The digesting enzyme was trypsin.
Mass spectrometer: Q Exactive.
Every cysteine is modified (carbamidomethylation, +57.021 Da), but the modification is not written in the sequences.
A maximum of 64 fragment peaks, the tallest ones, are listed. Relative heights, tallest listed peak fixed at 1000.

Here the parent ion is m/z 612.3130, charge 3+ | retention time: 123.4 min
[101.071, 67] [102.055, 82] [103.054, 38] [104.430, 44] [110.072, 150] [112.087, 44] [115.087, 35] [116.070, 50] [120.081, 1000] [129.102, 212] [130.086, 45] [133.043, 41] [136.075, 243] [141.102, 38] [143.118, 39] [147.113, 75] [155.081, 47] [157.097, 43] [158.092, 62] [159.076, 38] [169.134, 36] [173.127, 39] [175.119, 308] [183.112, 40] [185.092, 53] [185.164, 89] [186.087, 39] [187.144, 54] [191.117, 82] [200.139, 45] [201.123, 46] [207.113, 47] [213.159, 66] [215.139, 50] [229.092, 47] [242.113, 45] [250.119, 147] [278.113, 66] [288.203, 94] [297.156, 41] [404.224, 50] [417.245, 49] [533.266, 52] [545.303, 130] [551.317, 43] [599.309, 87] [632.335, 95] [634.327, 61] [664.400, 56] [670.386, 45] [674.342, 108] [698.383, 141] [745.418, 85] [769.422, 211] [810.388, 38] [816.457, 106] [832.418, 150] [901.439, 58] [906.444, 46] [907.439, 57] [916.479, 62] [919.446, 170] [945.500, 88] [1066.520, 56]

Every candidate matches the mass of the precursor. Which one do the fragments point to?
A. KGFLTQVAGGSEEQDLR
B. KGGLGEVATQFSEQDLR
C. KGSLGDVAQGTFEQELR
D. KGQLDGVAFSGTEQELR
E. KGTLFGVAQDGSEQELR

Candidate D. The number of matched b and y ions is 2 for A, 2 for B, 5 for C, 12 for D and 5 for E.

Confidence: near certain, 99%
Annotated peaks: 101.071 immonium Q, 102.055 immonium E, 112.087 immonium R-NH3, 120.081 immonium F, 129.102 GV-CO internal, 157.097 GV internal, 158.092 y1-NH3, 159.076 GT internal, 175.119 y1, 186.087 GQ internal, 288.203 y2, 297.156 b3-NH3, 417.245 y3, 545.303 y4, 599.309 b6, 670.386 a7, 674.342 y5, 698.383 b7, 769.422 b8, 832.418 y7, 901.439 y8-H2O, 916.479 b9, 919.446 y8, 1066.520 y9